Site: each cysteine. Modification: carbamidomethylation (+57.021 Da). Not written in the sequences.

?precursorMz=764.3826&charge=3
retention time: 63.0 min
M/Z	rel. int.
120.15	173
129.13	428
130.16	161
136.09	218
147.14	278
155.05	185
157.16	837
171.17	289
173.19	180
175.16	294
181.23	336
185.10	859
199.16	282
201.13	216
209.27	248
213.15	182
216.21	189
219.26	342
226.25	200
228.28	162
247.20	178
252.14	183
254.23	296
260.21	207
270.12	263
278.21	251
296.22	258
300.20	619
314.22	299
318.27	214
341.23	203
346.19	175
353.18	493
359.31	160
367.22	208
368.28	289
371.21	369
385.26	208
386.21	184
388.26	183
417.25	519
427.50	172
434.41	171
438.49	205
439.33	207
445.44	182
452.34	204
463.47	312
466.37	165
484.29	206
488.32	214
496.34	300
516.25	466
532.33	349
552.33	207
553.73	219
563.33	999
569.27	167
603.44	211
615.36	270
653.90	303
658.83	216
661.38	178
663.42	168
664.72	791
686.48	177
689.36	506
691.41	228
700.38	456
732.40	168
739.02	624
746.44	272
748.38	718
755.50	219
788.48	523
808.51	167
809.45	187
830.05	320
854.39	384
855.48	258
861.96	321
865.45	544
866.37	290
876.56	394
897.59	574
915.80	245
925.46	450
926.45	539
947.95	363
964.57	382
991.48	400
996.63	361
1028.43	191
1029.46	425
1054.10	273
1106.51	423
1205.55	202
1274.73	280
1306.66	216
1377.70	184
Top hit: LADPTAM(+15.99)VVATVDDKGQPYQR [0.99]
Modified residues: oxidation on M7; Elemental formula: C98H159N27O34S; Precursor error: -0.2 ppm; Cleavages seen: 18 of 20; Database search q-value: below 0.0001; Measured neutral mass: 2290.126 Da; Order not fixed by the main ion series: L1-A2, Y19-Q20
Peak assignments:
mz,ion
175.16,y1
466.37,y3
563.33,y4
691.41,y5
346.19,y5++
748.38,y6
876.56,y7
991.48,y8
496.34,y8++
1106.51,y9
553.73,y9++
1205.55,y10
603.44,y10++
1306.66,y11
653.90,y11++
1377.70,y12
689.36,y12++
739.02,y13++
788.48,y14++
861.96,y15++
897.59,y16++
947.95,y17++
996.63,y18++
664.72,y18+++
1054.10,y19++
185.10,b2
300.20,b3
569.27,b6
484.29,b10-H2O++
157.16,a2 or y1-H2O
136.09,imm Y

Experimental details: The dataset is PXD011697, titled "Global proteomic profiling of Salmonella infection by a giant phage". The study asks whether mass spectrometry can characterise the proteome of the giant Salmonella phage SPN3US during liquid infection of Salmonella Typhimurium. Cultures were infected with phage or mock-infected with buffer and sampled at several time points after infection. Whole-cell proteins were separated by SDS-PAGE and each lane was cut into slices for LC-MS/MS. Conditions of this sample: organism: Salmonella enterica serovar Typhimurium; material: cells; medium: M9CA medium with glucose. The sample was digested using trypsin. Spectra from Orbitrap Fusion Lumos. Fragment tolerance: 0.5 m/z.